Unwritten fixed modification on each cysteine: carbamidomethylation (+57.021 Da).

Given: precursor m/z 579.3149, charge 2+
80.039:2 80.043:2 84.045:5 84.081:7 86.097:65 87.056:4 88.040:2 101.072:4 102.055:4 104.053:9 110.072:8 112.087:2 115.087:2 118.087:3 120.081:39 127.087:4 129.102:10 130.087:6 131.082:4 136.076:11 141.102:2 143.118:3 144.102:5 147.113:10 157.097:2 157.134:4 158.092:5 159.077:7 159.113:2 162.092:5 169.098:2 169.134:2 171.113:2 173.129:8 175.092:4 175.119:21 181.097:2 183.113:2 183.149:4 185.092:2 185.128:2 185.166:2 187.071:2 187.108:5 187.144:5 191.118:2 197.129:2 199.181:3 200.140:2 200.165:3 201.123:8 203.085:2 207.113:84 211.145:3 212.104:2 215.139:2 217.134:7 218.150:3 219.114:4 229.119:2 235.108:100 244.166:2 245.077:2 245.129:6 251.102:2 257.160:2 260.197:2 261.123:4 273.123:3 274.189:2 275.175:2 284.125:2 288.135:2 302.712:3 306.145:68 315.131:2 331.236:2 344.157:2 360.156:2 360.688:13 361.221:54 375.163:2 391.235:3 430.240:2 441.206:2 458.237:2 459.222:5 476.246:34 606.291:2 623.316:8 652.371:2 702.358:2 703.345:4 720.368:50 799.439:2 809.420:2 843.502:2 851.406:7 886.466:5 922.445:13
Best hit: SAISFASYIAK - secure, 99%
Modified residues: none; Calculated monoisotopic mass: 1156.6128 Da; Intensity explained: 22%; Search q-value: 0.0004; Source protein: Chorein N-terminal domain-containing protein (C44H4.4, G5EE16); Position in protein: 255-265; Species: Caenorhabditis elegans
Explained peaks:
y1: 147.113
y2: 218.150
y3: 331.236
y6: 652.371
y7: 799.439
y8: 886.466
b2: 159.077
y1-H2O: 129.102
y1-NH3: 130.087
y2-H2O: 200.140
y2-NH3: 201.123
a2: 131.082
a3: 244.166
imm(K-NH3): 84.081
imm(L/I): 86.097
imm(F): 120.081
imm(Y): 136.076

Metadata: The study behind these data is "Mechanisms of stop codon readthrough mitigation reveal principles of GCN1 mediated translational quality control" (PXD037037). The study's record names Caenorhabditis elegans and Homo sapiens. Proteins were subjected to digestion with trypsin. Spectra from Q Exactive HF, fragmentation method HCD.